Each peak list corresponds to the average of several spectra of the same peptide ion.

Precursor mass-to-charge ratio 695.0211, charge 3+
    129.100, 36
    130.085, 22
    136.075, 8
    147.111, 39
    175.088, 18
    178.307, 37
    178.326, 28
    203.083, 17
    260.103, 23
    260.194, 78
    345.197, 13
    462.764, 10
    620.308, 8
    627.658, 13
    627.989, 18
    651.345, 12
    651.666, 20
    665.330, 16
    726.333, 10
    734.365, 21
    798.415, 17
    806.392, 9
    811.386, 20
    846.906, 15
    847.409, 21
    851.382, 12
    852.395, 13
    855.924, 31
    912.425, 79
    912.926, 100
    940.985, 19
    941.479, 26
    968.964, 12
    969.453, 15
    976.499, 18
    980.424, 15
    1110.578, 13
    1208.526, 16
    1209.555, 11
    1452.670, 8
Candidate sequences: {"MAGIDKDIEGEARPQPDIK": "99%"}
PTMs: none; Elemental formula: C88H147N25O31S; Monoisotopic mass: 2082.0416 Da; Bond coverage: 12 of 18; Protein: Energy-dependent translational throttle protein EttA (ettA, P0A9W3); Residues: 52-70; Species: Escherichia coli
Peak labels: 147.111 = y1; 260.194 = y2; 462.764 = y8++; 1110.578 = y10; 620.308 = y11++; 734.365 = y13++; 798.415 = y14++; 855.924 = y15++; 940.985 = y17++; 627.658 = y17+++; 976.499 = y18++; 203.083 = b2; 260.103 = b3; 806.392 = b15++; 912.425 = b17++; 968.964 = b18++; 129.100 = y1-H2O; 130.085 = y1-NH3; 847.409 = y15-NH3++; 175.088 = a2; 627.989 = y17+++ isotope; 912.926 = b17++ isotope; 941.479 = y17++ isotope; 969.453 = b18++ isotope

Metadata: The sample under study is from Escherichia coli. The experiment used HCD for fragmentation.